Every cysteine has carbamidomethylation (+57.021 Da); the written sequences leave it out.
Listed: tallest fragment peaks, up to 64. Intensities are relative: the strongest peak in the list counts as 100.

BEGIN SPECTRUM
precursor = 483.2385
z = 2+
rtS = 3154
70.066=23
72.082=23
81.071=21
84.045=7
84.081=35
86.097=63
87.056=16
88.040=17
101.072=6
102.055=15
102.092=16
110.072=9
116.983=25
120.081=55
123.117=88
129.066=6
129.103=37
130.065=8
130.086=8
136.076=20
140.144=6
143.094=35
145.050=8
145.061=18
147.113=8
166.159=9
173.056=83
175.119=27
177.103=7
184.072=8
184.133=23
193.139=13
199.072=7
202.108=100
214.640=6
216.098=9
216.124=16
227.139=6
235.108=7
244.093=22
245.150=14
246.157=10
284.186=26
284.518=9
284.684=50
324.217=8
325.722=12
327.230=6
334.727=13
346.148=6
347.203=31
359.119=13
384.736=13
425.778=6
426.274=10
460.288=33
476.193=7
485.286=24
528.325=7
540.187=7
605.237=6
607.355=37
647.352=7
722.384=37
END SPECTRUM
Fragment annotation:
m/z 175.12: y(1) +R
m/z 246.16: y(2) +A
m/z 347.20: y(3) +T
m/z 460.29: y(4) +L
m/z 607.36: y(5) +F
m/z 722.38: y(6) +D
m/z 173.06: b(2) +N(deam)G
m/z 244.09: b(3) +A
m/z 359.12: b(4) +D
m/z 88.04: a(1)
m/z 145.06: a(2)
m/z 216.10: a(3)
m/z 86.10: imm. L/I
m/z 120.08: imm. F
Match: N(deam)GADFLTAR
Match probability: 0.98
Elemental formula: C41H64N12O15 | Calculated monoisotopic mass: 964.4614 Da | Mass error: +1.1 ppm | Matched intensity: 35% | Backbone bonds with an ion: 7 of 8 | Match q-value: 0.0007 | Source protein: Uncharacterized protein (Esi_0099_0098, D8LUC9) | Protein positions: 42-50 | Species: Ectocarpus siliculosus | Measured neutral mass: 964.462 Da | Residues whose order the peaks leave open: N1-G2

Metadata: The biological source of the sample is Ectocarpus siliculosus. The digesting enzyme was trypsin. Fragmentation was carried out by HCD, with Q Exactive HF-X as the instrument.